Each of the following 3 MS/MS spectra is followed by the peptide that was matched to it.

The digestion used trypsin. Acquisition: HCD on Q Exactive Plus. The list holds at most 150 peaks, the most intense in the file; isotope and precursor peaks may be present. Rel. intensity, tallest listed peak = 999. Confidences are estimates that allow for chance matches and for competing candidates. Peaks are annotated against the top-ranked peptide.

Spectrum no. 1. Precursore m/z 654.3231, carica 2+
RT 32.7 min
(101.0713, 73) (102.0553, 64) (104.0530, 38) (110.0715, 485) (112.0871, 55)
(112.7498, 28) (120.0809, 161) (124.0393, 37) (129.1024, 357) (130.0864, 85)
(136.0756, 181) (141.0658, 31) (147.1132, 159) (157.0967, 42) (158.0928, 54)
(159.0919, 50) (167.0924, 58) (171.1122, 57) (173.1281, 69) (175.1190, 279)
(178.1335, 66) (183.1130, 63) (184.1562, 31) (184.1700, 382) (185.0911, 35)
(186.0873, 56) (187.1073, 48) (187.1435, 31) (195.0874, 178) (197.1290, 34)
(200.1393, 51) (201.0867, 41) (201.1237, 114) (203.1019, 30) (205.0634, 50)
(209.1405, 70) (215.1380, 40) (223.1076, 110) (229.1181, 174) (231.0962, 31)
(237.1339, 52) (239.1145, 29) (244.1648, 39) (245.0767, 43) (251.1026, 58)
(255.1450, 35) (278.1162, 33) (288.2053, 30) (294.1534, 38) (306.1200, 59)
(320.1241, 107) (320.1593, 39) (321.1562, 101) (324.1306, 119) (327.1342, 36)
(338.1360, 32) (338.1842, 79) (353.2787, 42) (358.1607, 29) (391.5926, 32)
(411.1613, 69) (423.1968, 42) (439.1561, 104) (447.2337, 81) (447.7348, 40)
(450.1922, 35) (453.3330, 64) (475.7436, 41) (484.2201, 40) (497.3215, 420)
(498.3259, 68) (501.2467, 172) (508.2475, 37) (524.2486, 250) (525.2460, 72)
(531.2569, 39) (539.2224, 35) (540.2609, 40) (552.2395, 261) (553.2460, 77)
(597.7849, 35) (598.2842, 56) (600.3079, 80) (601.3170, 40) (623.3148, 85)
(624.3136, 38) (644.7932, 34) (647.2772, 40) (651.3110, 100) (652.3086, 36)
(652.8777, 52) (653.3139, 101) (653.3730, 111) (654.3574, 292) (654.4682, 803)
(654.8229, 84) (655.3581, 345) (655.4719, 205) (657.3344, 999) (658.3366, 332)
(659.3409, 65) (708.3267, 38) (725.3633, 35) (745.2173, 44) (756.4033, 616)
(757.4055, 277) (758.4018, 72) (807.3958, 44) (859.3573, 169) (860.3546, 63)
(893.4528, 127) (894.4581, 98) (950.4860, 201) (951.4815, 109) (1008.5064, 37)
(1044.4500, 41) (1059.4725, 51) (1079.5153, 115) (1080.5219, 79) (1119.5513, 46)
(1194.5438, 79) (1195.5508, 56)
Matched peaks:
175.1190  y1 +R
338.1842  y2 +Y
501.2467  y3 +Y
600.3079  y4 +V
657.3344  y5 +G
756.4033  y6 +V
893.4528  y7 +H
447.2337  y7++
950.4860  y8 +G
475.7436  y8++
1079.5153  y9 +E
540.2609  y9++
1194.5438  y10 +D
597.7849  y10++
229.1181  b2 +ID
358.1607  b3 +E
552.2395  b5 +GH
651.3110  b6 +V
708.3267  b7 +G
807.3958  b8 +V
158.0928  y1-NH3
321.1562  y2-NH3
484.2201  y3-NH3
531.2569  y9-H2O++
201.1237  a2
524.2486  a5
623.3148  a6
129.1024  internal-VG-CO
157.0967  internal-VG
167.0924  internal-GH-CO
195.0874  internal-GH
209.1405  internal-HV-CO
237.1339  internal-HV
245.0767  internal-DE
294.1534  internal-GHV
306.1200  internal-EGH-H2O
320.1593  internal-GVY
324.1306  internal-EGH
327.1342  internal-YY
423.1968  internal-EGHV
439.1561  internal-DEGH
102.0553  immonium E
110.0715  immonium H
112.0871  immonium R-NH3
136.0756  immonium Y
447.7348  y7++ isotope
553.2460  b5 isotope
601.3170  y4 isotope
624.3136  a6 isotope
652.3086  b6 isotope
658.3366  y5 isotope
659.3409  y5 2nd isotope
757.4055  y6 isotope
894.4581  y7 isotope
951.4815  y8 isotope
1080.5219  y9 isotope
1195.5508  y10 isotope
ID: IDEGHVGVYYR
Assignment confidence: very strong
Modifications: none
Elemental formula: C59H86N16O18
Intensity explained: 57%
Residues whose order the peaks leave open: none

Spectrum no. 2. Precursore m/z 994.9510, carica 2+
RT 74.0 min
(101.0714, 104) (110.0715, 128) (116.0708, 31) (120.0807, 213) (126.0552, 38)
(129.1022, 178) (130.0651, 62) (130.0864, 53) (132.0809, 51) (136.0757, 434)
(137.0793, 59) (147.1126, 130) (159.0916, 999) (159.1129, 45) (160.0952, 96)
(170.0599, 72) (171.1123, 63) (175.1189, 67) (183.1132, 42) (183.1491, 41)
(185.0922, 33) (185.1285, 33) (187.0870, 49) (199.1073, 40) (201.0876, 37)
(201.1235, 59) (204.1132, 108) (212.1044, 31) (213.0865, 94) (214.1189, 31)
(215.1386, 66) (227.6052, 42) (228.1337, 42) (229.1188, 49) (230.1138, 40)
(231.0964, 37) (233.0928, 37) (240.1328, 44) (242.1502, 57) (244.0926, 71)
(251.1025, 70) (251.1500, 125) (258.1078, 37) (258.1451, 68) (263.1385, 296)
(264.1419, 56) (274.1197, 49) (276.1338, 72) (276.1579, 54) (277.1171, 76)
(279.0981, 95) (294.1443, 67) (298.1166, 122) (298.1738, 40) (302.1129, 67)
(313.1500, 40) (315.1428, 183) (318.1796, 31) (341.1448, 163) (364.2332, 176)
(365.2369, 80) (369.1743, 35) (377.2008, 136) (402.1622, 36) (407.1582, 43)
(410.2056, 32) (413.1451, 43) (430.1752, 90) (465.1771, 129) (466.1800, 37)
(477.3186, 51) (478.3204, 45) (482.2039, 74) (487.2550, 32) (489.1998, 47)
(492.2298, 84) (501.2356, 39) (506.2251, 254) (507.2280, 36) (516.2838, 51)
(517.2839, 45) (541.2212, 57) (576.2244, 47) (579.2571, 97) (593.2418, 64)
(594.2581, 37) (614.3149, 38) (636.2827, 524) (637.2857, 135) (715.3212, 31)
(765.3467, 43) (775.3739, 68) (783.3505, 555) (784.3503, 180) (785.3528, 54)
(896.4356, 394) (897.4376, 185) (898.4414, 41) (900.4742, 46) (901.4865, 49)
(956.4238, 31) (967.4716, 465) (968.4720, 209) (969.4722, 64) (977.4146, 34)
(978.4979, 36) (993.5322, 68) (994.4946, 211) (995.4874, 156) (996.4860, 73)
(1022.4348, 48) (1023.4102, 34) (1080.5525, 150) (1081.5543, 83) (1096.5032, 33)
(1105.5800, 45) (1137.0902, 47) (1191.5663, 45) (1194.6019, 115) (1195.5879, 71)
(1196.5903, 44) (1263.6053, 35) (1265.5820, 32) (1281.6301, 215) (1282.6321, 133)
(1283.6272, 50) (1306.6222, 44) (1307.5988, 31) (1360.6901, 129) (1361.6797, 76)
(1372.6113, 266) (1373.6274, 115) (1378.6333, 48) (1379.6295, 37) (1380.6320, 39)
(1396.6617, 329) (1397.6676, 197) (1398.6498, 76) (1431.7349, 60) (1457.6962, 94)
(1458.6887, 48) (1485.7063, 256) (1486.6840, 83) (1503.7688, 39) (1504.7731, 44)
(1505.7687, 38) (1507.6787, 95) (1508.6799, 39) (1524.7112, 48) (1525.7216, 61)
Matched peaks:
147.1126  y1 +K
276.1579  y2 +E
377.2008  y3 +T
492.2298  y4 +D
579.2571  y5 +S
636.2827  y6 +G
783.3505  y7 +F
896.4356  y8 +L
967.4716  y9 +A
1080.5525  y10 +L
1194.6019  y11 +N
1281.6301  y12 +S
1396.6617  y13 +D
1524.7112  y14 +Q
279.0981  b2 +YD
465.1771  b3 +W
593.2418  b4 +Q
1022.4348  b8
129.1022  y1-H2O
130.0864  y1-NH3
258.1451  y2-H2O
765.3467  y7-H2O
1263.6053  y12-H2O
1378.6333  y13-H2O
1507.6787  y14-NH3
251.1025  a2
185.1285  internal-LA
213.0865  internal-TE-H2O
228.1337  internal-NL
231.0964  internal-TE
244.0926  internal-QD
274.1197  internal-DW-CO
302.1129  internal-DW
315.1428  internal-WQ
318.1796  internal-LFG
407.1582  internal-FGSD
430.1752  internal-DWQ
101.0714  immonium Q
120.0807  immonium F
136.0757  immonium Y
159.0916  immonium W
137.0793  immonium Y isotope
160.0952  immonium W isotope
466.1800  b3 isotope
637.2857  y6 isotope
784.3503  y7 isotope
785.3528  y7 2nd isotope
897.4376  y8 isotope
898.4414  y8 2nd isotope
968.4720  y9 isotope
969.4722  y9 2nd isotope
1081.5543  y10 isotope
1282.6321  y12 isotope
1283.6272  y12 2nd isotope
1379.6295  y13-H2O isotope
1380.6320  y13-H2O 2nd isotope
1397.6676  y13 isotope
1508.6799  y14-NH3 isotope
1525.7216  y14 isotope
ID: YDWQDSNLALFGSDTEK
Assignment confidence: very strong
Modifications: none
Elemental formula: C88H125N21O32
Intensity explained: 57%
Residues whose order the peaks leave open: Y1-D2

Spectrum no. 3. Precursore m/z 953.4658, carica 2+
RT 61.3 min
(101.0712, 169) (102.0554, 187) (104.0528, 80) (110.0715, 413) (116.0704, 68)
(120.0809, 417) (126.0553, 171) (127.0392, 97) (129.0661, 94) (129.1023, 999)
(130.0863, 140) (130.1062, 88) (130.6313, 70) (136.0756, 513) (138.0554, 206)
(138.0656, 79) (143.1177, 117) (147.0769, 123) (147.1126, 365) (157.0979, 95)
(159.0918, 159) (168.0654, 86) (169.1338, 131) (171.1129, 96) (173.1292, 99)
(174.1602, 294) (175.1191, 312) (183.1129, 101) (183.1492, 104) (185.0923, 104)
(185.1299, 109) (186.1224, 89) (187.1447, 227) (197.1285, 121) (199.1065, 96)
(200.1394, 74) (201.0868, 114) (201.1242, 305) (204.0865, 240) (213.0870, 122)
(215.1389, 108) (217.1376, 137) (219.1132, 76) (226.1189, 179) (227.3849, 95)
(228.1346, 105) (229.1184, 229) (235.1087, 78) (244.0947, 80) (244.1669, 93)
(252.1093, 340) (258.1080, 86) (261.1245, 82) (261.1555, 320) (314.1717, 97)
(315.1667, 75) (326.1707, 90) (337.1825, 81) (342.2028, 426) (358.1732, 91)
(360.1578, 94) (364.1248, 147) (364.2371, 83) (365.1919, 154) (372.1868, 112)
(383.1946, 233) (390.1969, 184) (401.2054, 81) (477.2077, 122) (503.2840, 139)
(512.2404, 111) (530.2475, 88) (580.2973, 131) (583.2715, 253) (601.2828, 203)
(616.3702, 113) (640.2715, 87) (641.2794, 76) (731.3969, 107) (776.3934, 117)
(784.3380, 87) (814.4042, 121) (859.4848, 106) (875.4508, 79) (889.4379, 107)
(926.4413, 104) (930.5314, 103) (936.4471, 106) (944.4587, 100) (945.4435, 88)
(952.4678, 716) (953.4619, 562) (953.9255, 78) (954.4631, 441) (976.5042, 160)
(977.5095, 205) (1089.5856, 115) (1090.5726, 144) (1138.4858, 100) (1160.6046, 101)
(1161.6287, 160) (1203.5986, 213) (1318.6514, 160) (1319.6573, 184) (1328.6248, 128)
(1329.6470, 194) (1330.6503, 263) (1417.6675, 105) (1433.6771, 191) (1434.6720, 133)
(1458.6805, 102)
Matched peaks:
147.1126  y1 +K
261.1555  y2 +N
390.1969  y3 +E
503.2840  y4 +L
616.3702  y5 +I
731.3969  y6 +D
859.4848  y7 +K
930.5314  y8 +A
1318.6514  y12
1433.6771  y13 +D
229.1184  b2 +LD
342.2028  b3 +L
129.1023  y1-H2O
130.0863  y1-NH3
372.1868  y3-H2O
201.1242  a2
944.4587  p-H2O++
953.4619  p++
315.1667  internal-DAK
360.1578  internal-DLM
102.0554  immonium E
104.0528  immonium M
130.1062  y1-H2O isotope
1319.6573  y12 isotope
1434.6720  y13 isotope
ID: LDLMDDGTDAKDILENK
Assignment confidence: very strong
Modifications: none
Elemental formula: C79H132N20O32S
Intensity explained: 30%
Residues whose order the peaks leave open: L1-D2, D6-D9